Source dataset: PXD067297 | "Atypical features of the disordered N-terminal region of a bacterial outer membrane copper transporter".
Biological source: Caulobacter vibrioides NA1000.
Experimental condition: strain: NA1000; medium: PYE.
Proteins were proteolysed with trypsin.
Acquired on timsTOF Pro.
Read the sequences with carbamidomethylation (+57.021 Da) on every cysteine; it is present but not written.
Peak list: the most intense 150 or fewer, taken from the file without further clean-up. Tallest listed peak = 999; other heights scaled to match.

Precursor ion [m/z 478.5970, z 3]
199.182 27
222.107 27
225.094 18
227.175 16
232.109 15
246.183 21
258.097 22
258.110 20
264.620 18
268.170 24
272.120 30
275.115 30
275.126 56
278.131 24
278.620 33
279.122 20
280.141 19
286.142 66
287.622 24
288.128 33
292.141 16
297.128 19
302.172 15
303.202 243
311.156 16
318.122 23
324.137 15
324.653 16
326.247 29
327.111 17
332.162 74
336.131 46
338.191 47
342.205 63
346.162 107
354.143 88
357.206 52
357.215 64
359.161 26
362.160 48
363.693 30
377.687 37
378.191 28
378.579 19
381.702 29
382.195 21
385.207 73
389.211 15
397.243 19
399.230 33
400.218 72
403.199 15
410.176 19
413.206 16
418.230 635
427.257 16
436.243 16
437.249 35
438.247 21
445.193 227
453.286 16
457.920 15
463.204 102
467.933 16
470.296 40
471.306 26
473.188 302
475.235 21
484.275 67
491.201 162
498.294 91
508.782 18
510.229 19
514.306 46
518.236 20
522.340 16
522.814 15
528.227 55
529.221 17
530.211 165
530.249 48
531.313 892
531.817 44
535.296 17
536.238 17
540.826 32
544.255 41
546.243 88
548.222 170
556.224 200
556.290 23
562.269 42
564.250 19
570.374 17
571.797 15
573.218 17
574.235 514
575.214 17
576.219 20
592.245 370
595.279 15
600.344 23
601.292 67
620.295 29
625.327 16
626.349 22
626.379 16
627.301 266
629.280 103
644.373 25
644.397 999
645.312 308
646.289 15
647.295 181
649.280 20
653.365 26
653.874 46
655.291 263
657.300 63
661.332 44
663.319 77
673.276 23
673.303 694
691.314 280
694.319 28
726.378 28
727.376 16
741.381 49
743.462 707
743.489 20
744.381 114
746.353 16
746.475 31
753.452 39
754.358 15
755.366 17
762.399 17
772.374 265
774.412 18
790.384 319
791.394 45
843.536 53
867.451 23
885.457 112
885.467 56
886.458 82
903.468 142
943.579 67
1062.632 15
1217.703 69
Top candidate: ESHHTVVLIDGVK (99%)
Modifications: none | Molecular formula: C63H104N18O20 | Theoretical neutral mass: 1432.7674 Da | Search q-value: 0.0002 | Source protein: Vitamin B12 receptor (CCNA_01826, A0A0H3C7I0) | Taxon: Caulobacter vibrioides | Peptide ends: one end was not made by the enzyme
Assignments: 199.18 [int(LI-CO)]; 227.18 [int(LI)]; 246.18 [y2]; 275.13 [int(HH)]; 286.14 [int(IDG)]; 287.62 [b5-H2O++]; 303.20 [y3]; 336.13 [b3-H2O]; 346.16 [b6++]; 354.14 [b3]; 385.21 [int(IDGV)]; 400.22 [y4-H2O]; 418.23 [y4]; 437.25 [int(HTVV)]; 463.20 [a4]; 473.19 [b4-H2O]; 491.20 [b4]; 508.78 [b9++]; 531.31 [y5]; 540.83 [y10++]; 564.25 [a5]; 574.24 [b5-H2O]; 592.25 [b5]; 600.34 [y11-H2O++]; 626.38 [y6-H2O]; 644.40 [y6]; 663.32 [a6]; 673.30 [b6-H2O]; 691.31 [b6]; 743.46 [y7]; 772.37 [b7-H2O]; 790.38 [b7]; 791.39 [b7 isotope]; 885.46 [b8-H2O]; 886.46 [b8-H2O isotope]; 903.47 [b8]; 943.58 [y9]; 1062.63 [y10-H2O]; 1217.70 [y11]